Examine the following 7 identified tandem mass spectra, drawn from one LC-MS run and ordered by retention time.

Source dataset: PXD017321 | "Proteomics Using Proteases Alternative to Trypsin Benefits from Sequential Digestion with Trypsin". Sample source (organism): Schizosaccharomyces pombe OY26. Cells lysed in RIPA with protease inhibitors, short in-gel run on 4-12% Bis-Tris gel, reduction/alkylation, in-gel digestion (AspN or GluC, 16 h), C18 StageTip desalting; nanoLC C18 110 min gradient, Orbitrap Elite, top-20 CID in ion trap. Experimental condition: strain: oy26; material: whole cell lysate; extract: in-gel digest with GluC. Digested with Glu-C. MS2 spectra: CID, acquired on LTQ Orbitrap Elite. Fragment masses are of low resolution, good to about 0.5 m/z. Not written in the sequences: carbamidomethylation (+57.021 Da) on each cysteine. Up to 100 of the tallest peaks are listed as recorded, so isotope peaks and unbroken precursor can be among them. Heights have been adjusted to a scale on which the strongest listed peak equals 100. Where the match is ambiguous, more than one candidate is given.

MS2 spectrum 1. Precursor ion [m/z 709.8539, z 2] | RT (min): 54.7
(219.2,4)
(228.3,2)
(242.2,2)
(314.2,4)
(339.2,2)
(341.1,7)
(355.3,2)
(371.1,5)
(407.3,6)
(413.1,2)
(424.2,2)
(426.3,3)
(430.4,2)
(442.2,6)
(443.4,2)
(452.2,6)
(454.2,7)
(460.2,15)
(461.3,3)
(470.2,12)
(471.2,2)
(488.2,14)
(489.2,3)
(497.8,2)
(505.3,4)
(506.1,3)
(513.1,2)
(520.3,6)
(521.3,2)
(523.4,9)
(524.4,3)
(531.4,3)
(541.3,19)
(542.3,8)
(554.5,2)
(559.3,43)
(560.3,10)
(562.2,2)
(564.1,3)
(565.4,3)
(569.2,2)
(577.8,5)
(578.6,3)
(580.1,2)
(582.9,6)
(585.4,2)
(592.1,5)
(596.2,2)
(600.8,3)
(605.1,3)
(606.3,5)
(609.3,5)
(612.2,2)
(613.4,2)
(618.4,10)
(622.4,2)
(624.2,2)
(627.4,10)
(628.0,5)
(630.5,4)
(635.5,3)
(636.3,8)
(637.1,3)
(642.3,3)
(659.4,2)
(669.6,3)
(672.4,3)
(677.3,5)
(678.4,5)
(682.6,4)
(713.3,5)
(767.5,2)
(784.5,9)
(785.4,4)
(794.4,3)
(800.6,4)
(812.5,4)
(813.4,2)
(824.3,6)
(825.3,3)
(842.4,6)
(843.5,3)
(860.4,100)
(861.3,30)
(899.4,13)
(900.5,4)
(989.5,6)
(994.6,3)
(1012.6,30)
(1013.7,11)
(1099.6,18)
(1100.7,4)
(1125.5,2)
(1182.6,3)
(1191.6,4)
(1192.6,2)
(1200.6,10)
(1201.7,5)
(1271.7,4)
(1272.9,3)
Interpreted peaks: [(219.2, "y2"), (407.3, "y4"), (520.3, "y5"), (860.4, "y8"), (989.5, "y9"), (1191.6, "y11"), (228.3, "b2"), (559.3, "b5"), (784.5, "b7"), (899.4, "b8"), (1012.6, "b9"), (1099.6, "b10"), (1200.6, "b11"), (1271.7, "b12"), (842.4, "y8-H2O"), (541.3, "b5-H2O"), (767.5, "b7-NH3"), (994.6, "b9-H2O"), (1182.6, "b11-H2O"), (627.4, "b12-H2O²⁺"), (531.4, "a5"), (521.3, "y5 iso1"), (560.3, "b5 iso1"), (785.4, "b7 iso1"), (843.5, "y8-H2O iso1"), (861.3, "y8 iso1"), (900.5, "b8 iso1"), (1013.7, "b9 iso1"), (1100.7, "b10 iso1"), (1192.6, "y11 iso1"), (1201.7, "b11 iso1")]
Sequence: VKTTEPQDLSTAE
Assignment confidence: 99%
Close rivals: none in contention
Formula: C59H99N15O25; Observed mass: 1417.693 Da

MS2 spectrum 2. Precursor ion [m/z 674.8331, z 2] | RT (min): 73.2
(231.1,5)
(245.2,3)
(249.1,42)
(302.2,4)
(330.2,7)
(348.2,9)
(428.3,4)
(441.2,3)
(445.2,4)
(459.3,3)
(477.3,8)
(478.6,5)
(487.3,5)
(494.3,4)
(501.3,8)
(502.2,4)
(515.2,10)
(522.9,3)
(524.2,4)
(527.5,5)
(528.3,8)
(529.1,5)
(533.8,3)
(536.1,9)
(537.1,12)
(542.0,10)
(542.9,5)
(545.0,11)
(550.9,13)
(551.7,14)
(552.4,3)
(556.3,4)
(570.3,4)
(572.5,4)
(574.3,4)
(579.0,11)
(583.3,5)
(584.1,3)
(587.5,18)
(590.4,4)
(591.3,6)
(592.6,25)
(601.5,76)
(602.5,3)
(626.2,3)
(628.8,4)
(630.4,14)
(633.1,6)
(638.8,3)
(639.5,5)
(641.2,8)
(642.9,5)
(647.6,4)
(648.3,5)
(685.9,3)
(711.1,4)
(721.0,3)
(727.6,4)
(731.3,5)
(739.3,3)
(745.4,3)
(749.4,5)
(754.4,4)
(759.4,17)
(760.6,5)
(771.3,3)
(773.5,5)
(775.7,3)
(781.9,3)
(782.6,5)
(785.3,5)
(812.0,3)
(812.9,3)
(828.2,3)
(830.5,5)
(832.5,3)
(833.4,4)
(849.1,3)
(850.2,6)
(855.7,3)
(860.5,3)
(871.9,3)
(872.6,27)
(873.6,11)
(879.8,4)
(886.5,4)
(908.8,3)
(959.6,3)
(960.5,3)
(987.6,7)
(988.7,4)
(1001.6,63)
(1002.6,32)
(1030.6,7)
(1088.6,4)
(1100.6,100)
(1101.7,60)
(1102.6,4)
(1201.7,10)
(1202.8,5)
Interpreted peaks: [(249.1, "y2"), (348.2, "y3"), (477.3, "y4"), (590.4, "y5"), (428.3, "b4"), (515.2, "b5"), (630.4, "b6"), (759.4, "b7"), (872.6, "b8"), (1001.6, "b9"), (501.3, "b9²⁺"), (1100.6, "b10"), (550.9, "b10²⁺"), (1201.7, "b11"), (601.5, "b11²⁺"), (330.2, "y3-H2O"), (459.3, "y4-H2O"), (487.3, "a5"), (760.6, "b7 iso1"), (873.6, "b8 iso1"), (1002.6, "b9 iso1"), (1101.7, "b10 iso1"), (1202.8, "b11 iso1")]
Sequence: GRTISDELEVTE
Assignment confidence: 99%
Close rivals: none in contention
Formula: C55H93N15O24; Observed mass: 1347.652 Da

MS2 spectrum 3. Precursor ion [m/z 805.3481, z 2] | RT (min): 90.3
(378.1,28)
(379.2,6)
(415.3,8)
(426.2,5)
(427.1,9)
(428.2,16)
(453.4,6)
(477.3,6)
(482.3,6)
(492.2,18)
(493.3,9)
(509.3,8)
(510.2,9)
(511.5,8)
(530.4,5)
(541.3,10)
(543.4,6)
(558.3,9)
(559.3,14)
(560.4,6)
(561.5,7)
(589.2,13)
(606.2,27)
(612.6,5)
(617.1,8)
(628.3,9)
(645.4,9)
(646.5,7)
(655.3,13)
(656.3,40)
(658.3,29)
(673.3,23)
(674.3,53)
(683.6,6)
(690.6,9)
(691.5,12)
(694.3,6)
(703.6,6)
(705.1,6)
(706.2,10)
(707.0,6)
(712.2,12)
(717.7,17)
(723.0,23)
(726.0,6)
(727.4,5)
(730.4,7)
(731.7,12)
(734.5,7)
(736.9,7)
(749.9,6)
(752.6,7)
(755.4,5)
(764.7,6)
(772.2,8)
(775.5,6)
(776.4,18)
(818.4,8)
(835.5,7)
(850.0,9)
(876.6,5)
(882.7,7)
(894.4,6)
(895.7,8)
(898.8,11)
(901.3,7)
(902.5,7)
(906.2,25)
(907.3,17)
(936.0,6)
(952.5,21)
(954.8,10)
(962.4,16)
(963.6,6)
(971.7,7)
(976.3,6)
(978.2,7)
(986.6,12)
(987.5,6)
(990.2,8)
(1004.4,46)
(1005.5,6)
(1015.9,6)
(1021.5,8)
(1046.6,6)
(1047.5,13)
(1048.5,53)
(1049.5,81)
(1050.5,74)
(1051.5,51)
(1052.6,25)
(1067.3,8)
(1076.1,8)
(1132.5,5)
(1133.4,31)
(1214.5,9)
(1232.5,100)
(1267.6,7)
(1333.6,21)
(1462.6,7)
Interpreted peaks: [(378.1, "y3"), (606.2, "y5"), (907.3, "y8"), (1021.5, "y9"), (589.2, "b6"), (1004.4, "b10"), (1133.4, "b11"), (1232.5, "b12"), (1333.6, "b13"), (1462.6, "b14"), (1214.5, "b12-H2O"), (379.2, "y3 iso1"), (1005.5, "b10 iso1")]
Sequence: SALADMNDSVEVTEE
Assignment confidence: 99%
Close rivals: none in contention
Formula: C64H104N16O30S; Observed mass: 1608.682 Da

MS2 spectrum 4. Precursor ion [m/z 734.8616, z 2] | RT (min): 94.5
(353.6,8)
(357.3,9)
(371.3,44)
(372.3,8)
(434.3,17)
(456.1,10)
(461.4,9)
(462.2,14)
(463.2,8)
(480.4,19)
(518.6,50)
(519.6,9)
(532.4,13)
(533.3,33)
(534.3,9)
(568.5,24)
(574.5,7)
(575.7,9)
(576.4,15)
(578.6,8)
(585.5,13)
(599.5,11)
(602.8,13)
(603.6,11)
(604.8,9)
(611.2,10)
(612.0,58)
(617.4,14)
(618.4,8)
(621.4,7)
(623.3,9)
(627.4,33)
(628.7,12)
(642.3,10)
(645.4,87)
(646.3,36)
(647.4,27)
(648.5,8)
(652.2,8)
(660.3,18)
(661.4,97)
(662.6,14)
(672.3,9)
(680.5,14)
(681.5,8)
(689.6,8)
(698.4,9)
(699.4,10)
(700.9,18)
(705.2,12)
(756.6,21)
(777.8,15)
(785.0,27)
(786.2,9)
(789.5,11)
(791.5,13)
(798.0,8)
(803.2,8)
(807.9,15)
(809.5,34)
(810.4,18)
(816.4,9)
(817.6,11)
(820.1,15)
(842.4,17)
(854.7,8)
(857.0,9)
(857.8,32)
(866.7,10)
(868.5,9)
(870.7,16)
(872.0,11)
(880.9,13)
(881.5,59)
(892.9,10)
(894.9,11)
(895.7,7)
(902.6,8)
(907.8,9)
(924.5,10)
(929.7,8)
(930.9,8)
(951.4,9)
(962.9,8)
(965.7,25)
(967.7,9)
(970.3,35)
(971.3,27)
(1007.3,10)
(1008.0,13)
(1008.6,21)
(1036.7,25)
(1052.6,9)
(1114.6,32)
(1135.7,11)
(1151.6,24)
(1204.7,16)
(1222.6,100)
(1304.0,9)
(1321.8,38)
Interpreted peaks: [(660.3, "y6"), (789.5, "y7"), (902.6, "y8"), (1114.6, "y10"), (680.5, "b7"), (809.5, "b8"), (924.5, "b9"), (1052.6, "b10"), (1151.6, "b11"), (1222.6, "b12"), (1321.8, "b13"), (434.3, "b5-H2O"), (791.5, "b8-H2O"), (1204.7, "b12-H2O"), (810.4, "b8 iso1")]
Sequence: SVPAPDLEDQVAVE
Assignment confidence: 99%
Close rivals: none in contention
Formula: C63H101N15O25; Observed mass: 1467.709 Da

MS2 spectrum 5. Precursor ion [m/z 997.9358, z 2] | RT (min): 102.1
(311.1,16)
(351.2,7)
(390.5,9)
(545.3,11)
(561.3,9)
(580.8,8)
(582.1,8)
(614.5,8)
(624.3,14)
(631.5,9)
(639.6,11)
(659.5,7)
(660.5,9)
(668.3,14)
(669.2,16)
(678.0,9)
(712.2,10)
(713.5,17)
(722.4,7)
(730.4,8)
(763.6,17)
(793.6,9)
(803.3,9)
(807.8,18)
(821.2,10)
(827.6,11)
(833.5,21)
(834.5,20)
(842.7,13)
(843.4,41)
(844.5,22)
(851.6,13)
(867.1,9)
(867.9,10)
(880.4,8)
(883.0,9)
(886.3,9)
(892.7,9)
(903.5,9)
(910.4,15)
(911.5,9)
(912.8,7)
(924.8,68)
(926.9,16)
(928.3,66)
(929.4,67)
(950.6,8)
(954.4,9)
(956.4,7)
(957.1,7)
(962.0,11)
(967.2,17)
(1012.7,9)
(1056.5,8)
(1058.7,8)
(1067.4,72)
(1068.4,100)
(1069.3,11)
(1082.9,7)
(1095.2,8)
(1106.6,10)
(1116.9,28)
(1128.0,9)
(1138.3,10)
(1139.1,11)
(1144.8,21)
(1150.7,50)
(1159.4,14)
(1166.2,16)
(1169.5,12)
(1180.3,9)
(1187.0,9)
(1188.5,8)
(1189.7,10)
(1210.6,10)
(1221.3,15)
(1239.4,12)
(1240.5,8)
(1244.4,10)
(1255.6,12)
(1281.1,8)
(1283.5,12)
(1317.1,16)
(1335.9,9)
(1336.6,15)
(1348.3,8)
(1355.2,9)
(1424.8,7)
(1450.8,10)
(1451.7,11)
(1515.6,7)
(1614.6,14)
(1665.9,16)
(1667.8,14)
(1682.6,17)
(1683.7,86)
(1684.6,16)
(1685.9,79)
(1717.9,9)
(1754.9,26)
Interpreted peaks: [(311.1, "y2"), (545.3, "y4"), (1067.4, "y8"), (1283.5, "y10"), (1682.6, "y14"), (712.2, "b8"), (928.3, "b10"), (1188.5, "b12"), (910.4, "b10-H2O"), (911.5, "b10-H2O iso1")]
Sequence: VAAAPSSQDTPYFDYAYE
Assignment confidence: 90%
Close rivals: none in contention
Formula: C91H123N19O32; Observed mass: 1993.857 Da

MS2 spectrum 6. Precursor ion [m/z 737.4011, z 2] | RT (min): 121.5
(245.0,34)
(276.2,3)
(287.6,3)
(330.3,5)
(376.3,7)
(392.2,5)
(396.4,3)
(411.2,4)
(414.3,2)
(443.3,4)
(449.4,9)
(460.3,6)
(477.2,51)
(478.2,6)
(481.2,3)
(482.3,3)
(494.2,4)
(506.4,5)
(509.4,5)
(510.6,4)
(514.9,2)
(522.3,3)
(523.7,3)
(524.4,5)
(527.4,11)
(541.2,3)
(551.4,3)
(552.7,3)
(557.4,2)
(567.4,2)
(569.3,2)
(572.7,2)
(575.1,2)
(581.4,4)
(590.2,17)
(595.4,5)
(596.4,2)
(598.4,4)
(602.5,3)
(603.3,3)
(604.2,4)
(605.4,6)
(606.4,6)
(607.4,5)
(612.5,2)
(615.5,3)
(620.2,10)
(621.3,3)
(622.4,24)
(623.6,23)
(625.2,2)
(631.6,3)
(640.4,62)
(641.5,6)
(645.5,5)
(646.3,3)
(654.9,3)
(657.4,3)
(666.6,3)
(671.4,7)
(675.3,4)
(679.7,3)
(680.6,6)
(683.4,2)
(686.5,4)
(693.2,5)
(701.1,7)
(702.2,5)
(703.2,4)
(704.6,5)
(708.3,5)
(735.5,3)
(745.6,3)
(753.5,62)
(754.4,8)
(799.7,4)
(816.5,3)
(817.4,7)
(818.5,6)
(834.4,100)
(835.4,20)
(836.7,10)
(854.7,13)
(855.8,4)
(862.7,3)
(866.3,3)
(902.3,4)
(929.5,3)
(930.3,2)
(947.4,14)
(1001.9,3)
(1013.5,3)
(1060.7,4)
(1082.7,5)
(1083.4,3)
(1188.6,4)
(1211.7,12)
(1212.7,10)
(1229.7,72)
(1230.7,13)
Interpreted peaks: [(245.0, "y2"), (392.2, "y3"), (620.2, "y5"), (834.4, "y7"), (947.4, "y8"), (1188.6, "y10"), (414.3, "b4"), (527.4, "b5"), (640.4, "b6"), (753.5, "b7"), (854.7, "b8"), (1082.7, "b10"), (1229.7, "b11"), (603.3, "y5-NH3"), (816.5, "y7-H2O"), (929.5, "y8-H2O"), (622.4, "b6-H2O"), (1211.7, "b11-H2O"), (621.3, "y5 iso1"), (641.5, "b6 iso1"), (754.4, "b7 iso1"), (835.4, "y7 iso1"), (855.8, "b8 iso1"), (1230.7, "b11 iso1")]
Sequence: ALTQLLLTNNFPE
Assignment confidence: 99%
Close rivals: none in contention
Formula: C67H108N16O21; Observed mass: 1472.788 Da

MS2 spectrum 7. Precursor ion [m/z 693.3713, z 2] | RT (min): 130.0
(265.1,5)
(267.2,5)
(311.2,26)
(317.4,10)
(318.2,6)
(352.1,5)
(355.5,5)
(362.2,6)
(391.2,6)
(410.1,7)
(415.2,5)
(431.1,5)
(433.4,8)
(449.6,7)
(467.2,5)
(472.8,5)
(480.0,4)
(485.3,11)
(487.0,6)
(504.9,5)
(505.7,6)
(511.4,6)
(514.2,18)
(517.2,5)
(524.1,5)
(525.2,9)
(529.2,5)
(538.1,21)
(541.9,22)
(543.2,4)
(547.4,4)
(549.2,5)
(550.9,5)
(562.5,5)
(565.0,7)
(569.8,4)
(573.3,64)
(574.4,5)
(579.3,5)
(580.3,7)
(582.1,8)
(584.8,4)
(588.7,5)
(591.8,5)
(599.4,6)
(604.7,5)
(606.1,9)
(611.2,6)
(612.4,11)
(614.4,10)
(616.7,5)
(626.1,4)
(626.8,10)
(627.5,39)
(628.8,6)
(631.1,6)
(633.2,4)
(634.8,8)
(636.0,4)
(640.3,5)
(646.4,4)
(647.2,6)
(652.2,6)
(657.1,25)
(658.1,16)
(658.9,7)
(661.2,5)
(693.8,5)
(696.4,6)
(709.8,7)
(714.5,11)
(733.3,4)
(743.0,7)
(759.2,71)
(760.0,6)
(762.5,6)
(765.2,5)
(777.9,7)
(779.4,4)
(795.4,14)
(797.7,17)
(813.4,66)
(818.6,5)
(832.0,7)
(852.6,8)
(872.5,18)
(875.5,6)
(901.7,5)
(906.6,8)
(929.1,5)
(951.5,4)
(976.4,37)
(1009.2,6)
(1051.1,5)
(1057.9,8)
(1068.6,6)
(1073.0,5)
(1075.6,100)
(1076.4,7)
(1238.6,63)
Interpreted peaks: [(311.2, "y2"), (410.1, "y3"), (573.3, "y4"), (759.2, "y6"), (872.5, "y7"), (1068.6, "y9"), (415.2, "b4"), (514.2, "b5"), (627.5, "b6"), (714.5, "b7"), (813.4, "b8"), (976.4, "b9"), (1075.6, "b10"), (1238.6, "b11"), (696.4, "b7-H2O"), (795.4, "b8-H2O"), (574.4, "y4 iso1"), (1076.4, "b10 iso1")]
Sequence: LFGPVLSVYVYE
Assignment confidence: 99%
Close rivals: none in contention
Formula: C69H100N12O18; Observed mass: 1384.728 Da